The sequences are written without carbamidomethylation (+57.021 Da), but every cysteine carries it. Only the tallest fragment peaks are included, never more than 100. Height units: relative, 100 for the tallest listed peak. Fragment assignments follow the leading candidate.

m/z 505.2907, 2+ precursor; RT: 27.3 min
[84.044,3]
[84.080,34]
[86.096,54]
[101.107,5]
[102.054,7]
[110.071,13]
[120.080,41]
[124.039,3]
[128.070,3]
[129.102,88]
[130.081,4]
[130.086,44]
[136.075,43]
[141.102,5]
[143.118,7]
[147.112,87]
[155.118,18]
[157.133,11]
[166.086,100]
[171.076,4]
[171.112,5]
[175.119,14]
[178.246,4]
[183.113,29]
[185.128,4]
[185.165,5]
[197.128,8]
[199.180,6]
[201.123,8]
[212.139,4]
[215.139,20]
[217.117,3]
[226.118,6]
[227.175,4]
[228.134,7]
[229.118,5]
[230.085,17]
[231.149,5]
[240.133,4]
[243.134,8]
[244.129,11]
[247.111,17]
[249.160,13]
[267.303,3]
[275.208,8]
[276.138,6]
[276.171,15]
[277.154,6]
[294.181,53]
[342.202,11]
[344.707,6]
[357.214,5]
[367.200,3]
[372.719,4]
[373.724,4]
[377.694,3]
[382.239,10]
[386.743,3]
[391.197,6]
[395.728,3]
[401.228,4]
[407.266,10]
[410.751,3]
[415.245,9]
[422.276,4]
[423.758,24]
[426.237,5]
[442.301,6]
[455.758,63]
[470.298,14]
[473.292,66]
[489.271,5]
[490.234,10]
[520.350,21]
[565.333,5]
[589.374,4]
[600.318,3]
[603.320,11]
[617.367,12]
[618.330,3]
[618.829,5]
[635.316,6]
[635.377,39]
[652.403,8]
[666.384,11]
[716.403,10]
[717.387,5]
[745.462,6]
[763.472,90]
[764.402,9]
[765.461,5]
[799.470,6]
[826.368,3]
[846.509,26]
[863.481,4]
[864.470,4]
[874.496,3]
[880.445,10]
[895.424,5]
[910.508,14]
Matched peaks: 147.112 y1, 294.181 y2, 407.266 y3, 520.350 y4, 635.377 y5, 763.472 y6, 382.239 y6²⁺, 910.508 y7, 455.758 y7²⁺, 247.111 b2, 490.234 b4, 603.320 b5, 716.403 b6, 129.102 y1-H2O, 130.086 y1-NH3, 276.171 y2-H2O, 277.154 y2-NH3, 617.367 y5-H2O, 745.462 y6-H2O, 373.724 y6-NH3²⁺, 846.509 y7-CH4SO, 423.758 y7-CH4SO²⁺, 183.113 b2-CH4SO, 426.237 b4-CH4SO, 652.403 b6-CH4SO, 799.470 b7-CH4SO, 473.292 precursor-CH4SO²⁺, 199.180 int. LL-CO, 201.123 int. DL-CO, 227.175 int. LL, 229.118 int. DL, 244.129 int. KD, 276.138 int. M(+15.99)K, 342.202 int. DLL, 357.214 int. KDL, 470.298 int. KDLL, 489.271 int. DLLF, 84.080 imm(K-NH3), 86.096 imm(L/I), 101.107 imm(K), 120.080 imm(F)
Likeliest peptide: VM(+15.99)KDLLFK
Conf.: 0.99
Mods: oxidation on M2 | Chemical formula: C47H80N10O12S | Calculated mass: 1008.5678 Da | Share of listed intensity explained: 66% | Bonds covered: 7 of 7 | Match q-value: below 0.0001 | Observed mass: 1008.567 Da | Order not shown by the fragments: none

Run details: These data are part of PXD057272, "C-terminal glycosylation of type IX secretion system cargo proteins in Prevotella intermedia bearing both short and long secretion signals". The sample comes from Prevotella intermedia ATCC 25611 = DSM 20706. Protein digestion was performed with trypsin. Spectrometer: Orbitrap Fusion Lumos.